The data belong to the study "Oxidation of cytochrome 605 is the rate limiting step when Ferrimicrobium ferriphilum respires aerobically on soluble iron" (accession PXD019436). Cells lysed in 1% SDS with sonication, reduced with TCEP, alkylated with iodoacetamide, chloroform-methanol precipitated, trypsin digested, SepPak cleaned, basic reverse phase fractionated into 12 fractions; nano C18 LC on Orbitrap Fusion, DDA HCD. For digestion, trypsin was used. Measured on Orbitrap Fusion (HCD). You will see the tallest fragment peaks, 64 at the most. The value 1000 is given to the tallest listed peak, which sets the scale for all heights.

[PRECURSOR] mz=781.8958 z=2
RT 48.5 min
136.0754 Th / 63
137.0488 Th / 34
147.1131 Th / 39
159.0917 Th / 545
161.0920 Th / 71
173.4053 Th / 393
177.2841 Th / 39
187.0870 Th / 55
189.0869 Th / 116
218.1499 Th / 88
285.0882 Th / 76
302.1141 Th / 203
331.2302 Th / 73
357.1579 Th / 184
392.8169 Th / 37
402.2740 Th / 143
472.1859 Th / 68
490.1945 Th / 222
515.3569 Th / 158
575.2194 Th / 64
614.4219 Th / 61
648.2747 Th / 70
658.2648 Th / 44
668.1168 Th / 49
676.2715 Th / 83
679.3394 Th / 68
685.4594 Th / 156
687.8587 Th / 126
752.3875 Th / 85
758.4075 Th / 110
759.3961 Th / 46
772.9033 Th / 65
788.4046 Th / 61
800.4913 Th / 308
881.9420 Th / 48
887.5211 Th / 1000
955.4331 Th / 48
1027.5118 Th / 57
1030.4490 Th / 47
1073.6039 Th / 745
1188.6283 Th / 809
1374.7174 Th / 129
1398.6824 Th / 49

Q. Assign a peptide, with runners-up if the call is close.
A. STWDWSDAVLALAK [very strong, 99%]

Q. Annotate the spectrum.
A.
y1: 147.11
imm(W): 159.09
a2: 161.09
b2: 189.09
y2: 218.15
internal WD: 302.11
y3: 331.23
b3-H2O: 357.16
y4: 402.27
b4-H2O: 472.19
b4: 490.19
y5: 515.36
y6: 614.42
a5: 648.27
b5-H2O: 658.26
b5: 676.27
y12-NH3++: 679.34
y7: 685.46
y12++: 687.86
precursor-H2O++: 772.90
y8: 800.49
y9: 887.52
y10: 1073.60
y11: 1188.63
y12: 1374.72
b13-H2O: 1398.68

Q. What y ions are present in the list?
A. y1, y2, y3, y4, y5, y6, y7, y8, y9, y10, y11 and y12.

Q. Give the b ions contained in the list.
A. b2, b4 and b5.

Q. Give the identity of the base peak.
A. That's y9 at m/z 887.5211, in other words the last 9 residues (SDAVLALAK), charge 1+.